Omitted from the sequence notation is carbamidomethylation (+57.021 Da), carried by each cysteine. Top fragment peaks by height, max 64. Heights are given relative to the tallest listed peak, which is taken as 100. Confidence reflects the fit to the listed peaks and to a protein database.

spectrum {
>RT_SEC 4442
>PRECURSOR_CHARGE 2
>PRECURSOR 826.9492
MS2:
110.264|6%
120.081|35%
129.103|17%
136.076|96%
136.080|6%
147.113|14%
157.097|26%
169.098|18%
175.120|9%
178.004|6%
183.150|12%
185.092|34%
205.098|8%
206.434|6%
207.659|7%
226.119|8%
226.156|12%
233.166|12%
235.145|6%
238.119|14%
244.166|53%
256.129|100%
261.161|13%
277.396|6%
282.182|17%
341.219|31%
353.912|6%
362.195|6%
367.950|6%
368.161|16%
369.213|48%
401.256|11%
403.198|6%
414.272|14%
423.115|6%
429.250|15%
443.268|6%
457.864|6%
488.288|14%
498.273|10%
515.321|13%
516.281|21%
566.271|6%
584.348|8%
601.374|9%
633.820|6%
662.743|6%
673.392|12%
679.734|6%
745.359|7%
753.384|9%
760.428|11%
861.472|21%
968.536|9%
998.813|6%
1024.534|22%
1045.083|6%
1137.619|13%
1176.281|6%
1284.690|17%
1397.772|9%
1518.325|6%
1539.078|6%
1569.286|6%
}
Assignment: SPALFIYTSGTTGLPK
How sure: confident, 99%
Lower-ranked matches: nothing close
PTMs: none
Precursor error: +1.0 ppm
Backbone bonds with an ion: 12 of 15
Organism: Homo sapiens
Residues the ladder does not order: S1-P2, G10-T11, G13-L14
Annotated peaks:
120.081  imm(F)
129.103  y1-H2O
136.076  imm(Y)
147.113  y1
157.097  a2
169.098  PA internal
185.092  b2
226.156  y2-H2O
233.166  LF-CO internal
238.119  b3-H2O
244.166  y2
256.129  b3
261.161  LF internal
282.182  PAL internal
341.219  a4
369.213  b4
414.272  y4
429.250  PALF internal
488.288  a5
498.273  b5-H2O
515.321  y5
516.281  b5
673.392  y7
760.428  y8
861.472  y9
1024.534  y10
1137.619  y11
1284.690  y12
1397.772  y13

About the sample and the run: Species of origin: Homo sapiens. Experimental condition: clinical group: histologically normal; time: adult; material: liver; extract: basic reversed-phase peptide fractionation; method: basic reversed-phase fractionation, LTQ Orbitrap Elite; fraction: 06. The sample was digested using trypsin. The data were collected using HCD fragmentation.